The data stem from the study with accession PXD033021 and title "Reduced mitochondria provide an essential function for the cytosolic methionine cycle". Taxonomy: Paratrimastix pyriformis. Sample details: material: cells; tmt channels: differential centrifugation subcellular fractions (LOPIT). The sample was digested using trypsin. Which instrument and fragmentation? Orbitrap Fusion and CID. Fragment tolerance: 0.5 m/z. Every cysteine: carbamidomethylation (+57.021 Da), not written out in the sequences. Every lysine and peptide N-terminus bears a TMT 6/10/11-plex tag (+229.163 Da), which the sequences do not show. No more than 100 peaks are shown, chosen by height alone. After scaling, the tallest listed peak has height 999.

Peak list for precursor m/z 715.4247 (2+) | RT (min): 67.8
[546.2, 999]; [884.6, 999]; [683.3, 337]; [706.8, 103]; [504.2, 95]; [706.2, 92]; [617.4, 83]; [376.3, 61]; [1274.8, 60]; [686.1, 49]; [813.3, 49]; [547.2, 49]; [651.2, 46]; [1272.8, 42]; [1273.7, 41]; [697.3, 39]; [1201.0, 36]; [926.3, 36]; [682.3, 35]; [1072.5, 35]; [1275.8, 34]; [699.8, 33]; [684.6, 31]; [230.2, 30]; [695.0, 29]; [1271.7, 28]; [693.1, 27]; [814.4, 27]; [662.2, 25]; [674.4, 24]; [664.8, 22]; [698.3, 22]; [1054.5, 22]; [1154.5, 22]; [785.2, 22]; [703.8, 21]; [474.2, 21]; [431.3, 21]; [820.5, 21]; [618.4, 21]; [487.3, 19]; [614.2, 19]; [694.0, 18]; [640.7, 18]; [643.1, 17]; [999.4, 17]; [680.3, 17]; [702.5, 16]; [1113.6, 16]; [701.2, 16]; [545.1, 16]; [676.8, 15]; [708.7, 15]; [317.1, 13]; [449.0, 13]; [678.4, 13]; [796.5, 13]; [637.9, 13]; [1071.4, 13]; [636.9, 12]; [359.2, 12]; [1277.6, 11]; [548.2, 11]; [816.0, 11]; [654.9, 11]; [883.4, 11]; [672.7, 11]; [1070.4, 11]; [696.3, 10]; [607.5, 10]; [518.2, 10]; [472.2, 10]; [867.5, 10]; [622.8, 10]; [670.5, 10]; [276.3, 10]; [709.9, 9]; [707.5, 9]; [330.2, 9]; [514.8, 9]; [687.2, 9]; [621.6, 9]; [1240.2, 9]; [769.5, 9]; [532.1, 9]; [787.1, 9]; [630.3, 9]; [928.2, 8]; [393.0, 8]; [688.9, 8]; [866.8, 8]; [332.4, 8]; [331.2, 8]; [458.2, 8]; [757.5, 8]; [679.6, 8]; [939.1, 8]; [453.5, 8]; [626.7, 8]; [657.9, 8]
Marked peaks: 376.3 -> y1 +K, 504.2 -> y2 +Q, 617.4 -> y3 +L, 884.6 -> y6 +PAV, 431.3 -> b2 +SN, 546.2 -> b3 +D, 813.3 -> b6 +PAV, 926.3 -> b7 +L, 1054.5 -> b8 +Q, 697.3 -> b5-NH3, 706.2 -> precursor-H2O^2+, 547.2 -> b3 13C, 618.4 -> y3 13C, 698.3 -> b5-NH3 13C, 814.4 -> b6 13C
Peptide candidates:
1. SNDPAVLQK 0.99
PTMs: only the fixed ones
Calculated monoisotopic mass: 1428.8342 Da
Matched intensity: 58%
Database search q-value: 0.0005